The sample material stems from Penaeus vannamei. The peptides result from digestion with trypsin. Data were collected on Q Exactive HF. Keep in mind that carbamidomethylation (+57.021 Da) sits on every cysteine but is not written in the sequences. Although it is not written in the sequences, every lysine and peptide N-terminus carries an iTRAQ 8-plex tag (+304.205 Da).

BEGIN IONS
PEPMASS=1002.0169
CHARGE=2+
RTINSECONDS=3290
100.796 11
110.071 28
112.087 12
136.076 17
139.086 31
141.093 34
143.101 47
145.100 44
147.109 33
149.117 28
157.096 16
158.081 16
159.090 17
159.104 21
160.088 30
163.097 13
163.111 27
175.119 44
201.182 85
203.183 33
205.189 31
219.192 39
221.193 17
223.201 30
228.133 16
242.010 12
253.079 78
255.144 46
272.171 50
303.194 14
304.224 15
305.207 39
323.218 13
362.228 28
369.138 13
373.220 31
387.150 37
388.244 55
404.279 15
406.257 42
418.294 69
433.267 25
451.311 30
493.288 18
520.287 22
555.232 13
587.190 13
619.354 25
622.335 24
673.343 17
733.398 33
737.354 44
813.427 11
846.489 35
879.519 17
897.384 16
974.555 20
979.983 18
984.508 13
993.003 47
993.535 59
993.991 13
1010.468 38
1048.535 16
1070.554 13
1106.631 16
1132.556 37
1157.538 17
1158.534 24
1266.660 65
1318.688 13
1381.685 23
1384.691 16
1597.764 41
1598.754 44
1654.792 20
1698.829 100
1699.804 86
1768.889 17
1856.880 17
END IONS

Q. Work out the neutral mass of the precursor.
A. 2002.019 Da, i.e. (m/z − 1.00728) × 2.

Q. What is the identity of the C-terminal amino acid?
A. That is arginine (R).

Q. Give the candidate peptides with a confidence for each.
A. TSEDCLFLNVFTPR
How sure: 99%

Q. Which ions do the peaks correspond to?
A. 112.087 imm R-NH3 | 175.119 y1 | 255.144 y2-NH3 | 272.171 y2 | 373.220 y3 | 406.257 b1 | 493.288 b2 | 520.287 y4 | 619.354 y5 | 622.335 b3 | 733.398 y6 | 737.354 b4 | 846.489 y7 | 897.384 b5 | 993.003 prec-H2O++ | 993.535 y8 | 1010.468 b6 | 1106.631 y9 | 1157.538 b7 | 1158.534 b7 isotope | 1266.660 y10 | 1381.685 y11 | 1384.691 b9 | 1597.764 y13 | 1598.754 y13 isotope

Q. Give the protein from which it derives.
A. JHE-like carboxylesterase 1 (C7M84_015704, A0A423SQ32), residues 94 to 107; the same sequence is also encoded elsewhere (other genes: 2).

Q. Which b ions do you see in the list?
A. b1, b2, b3, b4, b5, b6, b7 and b9.

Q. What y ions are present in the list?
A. y1, y2, y3, y4, y5, y6, y7, y8, y9, y10, y11 and y13.